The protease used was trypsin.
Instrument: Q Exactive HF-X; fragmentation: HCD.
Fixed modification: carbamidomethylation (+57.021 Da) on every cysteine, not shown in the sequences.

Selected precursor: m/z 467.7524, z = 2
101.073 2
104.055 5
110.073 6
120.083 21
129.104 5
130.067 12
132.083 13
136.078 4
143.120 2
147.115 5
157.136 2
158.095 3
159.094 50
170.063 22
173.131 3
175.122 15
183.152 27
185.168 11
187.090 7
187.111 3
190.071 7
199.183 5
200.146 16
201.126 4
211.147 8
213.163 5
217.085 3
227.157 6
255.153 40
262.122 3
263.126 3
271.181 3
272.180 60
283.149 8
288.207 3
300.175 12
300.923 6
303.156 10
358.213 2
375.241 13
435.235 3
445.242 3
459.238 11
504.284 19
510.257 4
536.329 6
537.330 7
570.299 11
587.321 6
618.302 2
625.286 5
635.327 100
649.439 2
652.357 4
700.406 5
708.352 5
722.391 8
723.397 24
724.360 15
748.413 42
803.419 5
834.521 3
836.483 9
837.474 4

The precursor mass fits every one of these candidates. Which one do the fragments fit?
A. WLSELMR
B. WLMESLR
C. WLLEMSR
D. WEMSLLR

B, sequence WLMESLR. Matching the b and y ions to the spectrum gives 4 for A, 7 for B, 4 for C and 3 for D.

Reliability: 0.99
Fragment assignments: [(104.055, "imm. M"), (158.095, "y1-NH3"), (159.094, "imm. W"), (173.131, "internal SL-CO"), (175.122, "y1"), (201.126, "internal SL"), (217.085, "internal ES"), (271.181, "y2-NH3"), (272.180, "a2"), (288.207, "y2"), (300.175, "b2"), (358.213, "y3-NH3"), (375.241, "y3"), (459.238, "p-NH3^2+"), (504.284, "y4"), (618.302, "y5-NH3"), (635.327, "y5"), (748.413, "y6")]